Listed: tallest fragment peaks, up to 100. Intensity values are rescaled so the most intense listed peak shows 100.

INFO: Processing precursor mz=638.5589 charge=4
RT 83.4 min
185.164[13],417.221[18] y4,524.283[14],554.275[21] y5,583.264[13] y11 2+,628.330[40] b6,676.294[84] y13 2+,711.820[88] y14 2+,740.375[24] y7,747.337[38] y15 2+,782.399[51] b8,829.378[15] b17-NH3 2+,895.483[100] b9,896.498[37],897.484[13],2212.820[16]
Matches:
#1 KGDEVVPGLYAAGEC(cam)GAHSVHGANR (90%)
Chemical formula: C107H167N35O36S | Precursor error: +1.2 ppm | Share of listed intensity explained: 84% | Cleavages seen: 10 of 24 | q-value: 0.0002 | Source protein: Succinate dehydrogenase [ubiquinone] flavoprotein subunit, mitochondrial (sdha-1, Q09508)

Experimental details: The sample was prepared from Caenorhabditis elegans. Sample conditions: material: whole animals, neuronal proteins labelled by TurboID; genotype: pkc-1(nj3) loss of function; pan-neuronal TurboID; time: young adult; extract: streptavidin-enriched proteins, total peptides. The digestion used trypsin. The mass spectrometer used was Q Exactive HF, with HCD as the fragmentation method.